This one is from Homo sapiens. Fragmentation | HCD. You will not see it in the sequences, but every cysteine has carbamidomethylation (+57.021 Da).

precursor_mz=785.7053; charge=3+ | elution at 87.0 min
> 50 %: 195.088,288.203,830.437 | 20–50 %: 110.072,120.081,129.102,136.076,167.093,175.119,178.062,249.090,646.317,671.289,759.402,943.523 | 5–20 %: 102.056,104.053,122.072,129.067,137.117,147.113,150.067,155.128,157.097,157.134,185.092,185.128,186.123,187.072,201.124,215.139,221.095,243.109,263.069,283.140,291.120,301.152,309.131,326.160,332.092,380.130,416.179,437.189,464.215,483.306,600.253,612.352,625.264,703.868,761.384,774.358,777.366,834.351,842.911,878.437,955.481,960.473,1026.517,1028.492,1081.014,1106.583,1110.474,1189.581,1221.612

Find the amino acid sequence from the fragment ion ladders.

From precursor m/z 785.7053 and charge 3+, the neutral mass comes to 2354.094 Da.

The y-ion series, read from the C-terminus, with a start of 19.018 (water plus a proton):
y1 175.119: +156.101 = R
y2 288.203: +113.084 = L/I
y(n) 646.317: +358.114 = a gap of unknown composition
y(n) 759.402: +113.085 = L/I
y(n) 830.437: +71.035 = A
y(n) 943.523: +113.086 = L/I
y(n) 1106.583: +163.060 = Y
y(n) 1221.612: +115.029 = D
Beyond the last y ion, up to the whole peptide (MH+): 1133.49 = a gap of unknown composition

Take a proton (1.007) as the start and read the b series from the N-terminus:
b2 195.088: +194.081 = tentatively G + H, order unknown
b3 309.131: +114.043 = N
b4 437.189: +128.058 = Q
b5 600.253: +163.064 = Y
b6 671.289: +71.036 = A
b7 834.351: +163.062 = Y

Between the cleavages of b 834.351 and y 1221.612, by the precursor mass: 300.15 = a gap of unknown composition

Reading, N- to C-terminus: (194.081 Da)NQYAY(300.15 Da)DYLAL(358.114 Da)LR (unresolved stretches are given as masses). Read L as L or I.

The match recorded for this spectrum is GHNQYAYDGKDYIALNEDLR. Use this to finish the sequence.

194.081 = GH (calculated 194.080)
300.15 = DGK (calculated 300.143)
358.114 = NED (calculated 358.112)
Total: 2354.093 Da calculated, 2354.094 Da from the precursor.

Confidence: 99%
Annotated peaks:
175.119 → y1
288.203 → y2
646.317 → y5
759.402 → y6
830.437 → y7
943.523 → y8
1106.583 → y9
1221.612 → y10
703.868 → y12 2+
761.384 → y13 2+
842.911 → y14 2+
878.437 → y15 2+
1081.014 → y18 2+
195.088 → b2
309.131 → b3
437.189 → b4
600.253 → b5
671.289 → b6
834.351 → b7
625.264 → b11 2+
291.120 → b3-H2O
167.093 → a2
157.134 → internal IA-CO
185.128 → internal IA
186.123 → internal GK
243.109 → internal NQ
301.152 → internal DGK
416.179 → internal DGKD
464.215 → internal YDGK
102.056 → Imm-E
110.072 → Imm-H
136.076 → Imm-Y